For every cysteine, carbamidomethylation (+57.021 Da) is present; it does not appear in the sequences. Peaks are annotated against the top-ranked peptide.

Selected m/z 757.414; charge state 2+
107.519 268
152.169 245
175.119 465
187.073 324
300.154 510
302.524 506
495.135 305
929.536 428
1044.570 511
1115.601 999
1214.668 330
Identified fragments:
y1 175.119
y9 929.536
y10 1044.570
y11 1115.601
y12 1214.668
b2 187.073
b3 300.154
Top hit: ADIVADGDLVVASLR [strong, 90%]
Elemental formula: C65H112N18O23; Calculated mass: 1512.8148 Da; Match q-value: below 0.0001; Residues the ladder does not order: A1-D2, G7-L14

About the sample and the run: This one is from Microbacterium sp. LEw-1055. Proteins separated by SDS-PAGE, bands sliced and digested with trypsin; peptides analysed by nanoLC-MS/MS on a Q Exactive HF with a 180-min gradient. Sample conditions: strain: Viu22. Digestion was done with trypsin. Data acquired on Q Exactive HF.